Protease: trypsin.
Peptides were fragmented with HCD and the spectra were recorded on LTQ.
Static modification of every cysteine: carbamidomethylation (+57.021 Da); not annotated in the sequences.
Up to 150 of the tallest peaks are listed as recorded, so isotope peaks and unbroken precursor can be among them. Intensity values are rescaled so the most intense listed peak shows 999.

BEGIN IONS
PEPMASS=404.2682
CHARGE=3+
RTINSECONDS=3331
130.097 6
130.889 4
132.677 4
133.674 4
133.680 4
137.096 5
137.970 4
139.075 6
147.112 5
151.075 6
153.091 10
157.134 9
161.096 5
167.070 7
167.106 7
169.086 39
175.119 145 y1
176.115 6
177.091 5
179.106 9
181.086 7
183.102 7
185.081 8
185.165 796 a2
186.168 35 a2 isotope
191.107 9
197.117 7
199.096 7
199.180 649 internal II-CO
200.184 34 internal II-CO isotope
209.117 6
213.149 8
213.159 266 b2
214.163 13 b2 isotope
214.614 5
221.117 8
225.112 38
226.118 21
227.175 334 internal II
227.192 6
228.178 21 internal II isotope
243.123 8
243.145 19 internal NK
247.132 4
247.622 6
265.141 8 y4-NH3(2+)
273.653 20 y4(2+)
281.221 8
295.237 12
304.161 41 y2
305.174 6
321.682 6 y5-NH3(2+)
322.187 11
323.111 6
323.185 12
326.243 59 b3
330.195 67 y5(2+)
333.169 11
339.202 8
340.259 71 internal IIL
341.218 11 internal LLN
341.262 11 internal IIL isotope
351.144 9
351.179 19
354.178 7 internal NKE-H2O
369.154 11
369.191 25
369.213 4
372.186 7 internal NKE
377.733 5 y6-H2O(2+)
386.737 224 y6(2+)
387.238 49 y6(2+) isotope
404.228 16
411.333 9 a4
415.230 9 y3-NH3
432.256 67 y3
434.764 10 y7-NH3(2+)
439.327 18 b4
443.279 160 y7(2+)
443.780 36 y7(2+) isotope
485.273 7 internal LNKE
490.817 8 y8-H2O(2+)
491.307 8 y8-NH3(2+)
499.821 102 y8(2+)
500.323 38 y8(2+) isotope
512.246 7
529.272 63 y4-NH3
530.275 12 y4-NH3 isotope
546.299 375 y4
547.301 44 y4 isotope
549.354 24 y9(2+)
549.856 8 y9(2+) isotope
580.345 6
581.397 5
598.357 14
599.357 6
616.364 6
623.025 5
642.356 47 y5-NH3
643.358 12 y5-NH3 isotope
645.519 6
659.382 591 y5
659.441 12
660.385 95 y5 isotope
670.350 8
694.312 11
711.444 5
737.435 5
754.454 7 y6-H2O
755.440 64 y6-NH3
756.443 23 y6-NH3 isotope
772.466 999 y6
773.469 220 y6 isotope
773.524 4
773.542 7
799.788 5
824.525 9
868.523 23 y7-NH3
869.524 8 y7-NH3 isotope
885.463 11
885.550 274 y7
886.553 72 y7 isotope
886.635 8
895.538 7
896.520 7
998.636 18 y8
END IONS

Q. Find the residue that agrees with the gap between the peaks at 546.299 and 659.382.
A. A gap of 113.083 fits leucine or isoleucine (L/I), residue mass 113.084.

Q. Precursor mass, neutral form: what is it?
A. 1209.783 Da; that is (m/z − 1.00728) times 3.

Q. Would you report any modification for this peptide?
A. None.

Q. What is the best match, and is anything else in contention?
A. LVIILLNKER
Est. probability: 0.99

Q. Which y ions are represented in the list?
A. y1, y2, y3, y4, y5, y6, y7, y8 and y9.